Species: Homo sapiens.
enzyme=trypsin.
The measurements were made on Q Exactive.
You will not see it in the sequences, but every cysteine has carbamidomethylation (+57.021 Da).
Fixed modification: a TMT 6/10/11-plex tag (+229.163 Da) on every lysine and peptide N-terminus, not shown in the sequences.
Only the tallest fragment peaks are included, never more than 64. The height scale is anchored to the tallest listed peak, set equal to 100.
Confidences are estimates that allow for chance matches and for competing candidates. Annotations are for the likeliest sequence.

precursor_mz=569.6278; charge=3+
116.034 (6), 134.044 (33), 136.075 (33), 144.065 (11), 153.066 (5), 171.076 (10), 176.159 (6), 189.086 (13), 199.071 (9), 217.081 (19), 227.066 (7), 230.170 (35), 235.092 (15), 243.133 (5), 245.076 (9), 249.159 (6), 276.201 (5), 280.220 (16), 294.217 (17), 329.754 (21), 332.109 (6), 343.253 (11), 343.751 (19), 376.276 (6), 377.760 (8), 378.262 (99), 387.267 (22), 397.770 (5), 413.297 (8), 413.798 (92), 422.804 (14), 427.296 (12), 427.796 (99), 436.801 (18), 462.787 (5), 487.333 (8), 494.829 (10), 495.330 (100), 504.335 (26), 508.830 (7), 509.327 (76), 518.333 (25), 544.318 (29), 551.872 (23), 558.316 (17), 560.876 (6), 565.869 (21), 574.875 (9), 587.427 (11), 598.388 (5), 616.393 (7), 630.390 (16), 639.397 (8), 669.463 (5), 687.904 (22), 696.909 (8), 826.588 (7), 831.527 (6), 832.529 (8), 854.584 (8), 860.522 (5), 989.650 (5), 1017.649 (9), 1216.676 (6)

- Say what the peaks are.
  b4-H3PO4^2 427.796
b3-H3PO4^2 378.262
b5-H3PO4^2 509.327
tag ion 230.170
Imm-Y 136.075
y1 134.044
b8-H3PO4^2 687.904
b6-H3PO4^2 565.869
y2-H2O 217.081
b2^2 343.751
b5^2 558.316
b1^2 294.217
b7-H3PO4^2 630.390
y2 235.092
b1 587.427
b5-H3PO4 1017.649
internal-ED 245.076
b4-H3PO4 854.584
internal-ED-H2O 227.066
y1-H2O 116.034
y3-H2O 332.109
b2-NH3 669.463
internal-LE 243.133

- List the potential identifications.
  KVS(ph)VYLEDTD (high, 99%)

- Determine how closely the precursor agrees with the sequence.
  The calculated m/z comes out at 569.6267, for an error of +2.0 ppm.

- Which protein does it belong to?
  Myelin protein zero-like protein 2 (MPZL2, O60487), residues 206 to 215.

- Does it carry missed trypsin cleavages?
  Number missed: 1, directly after K1.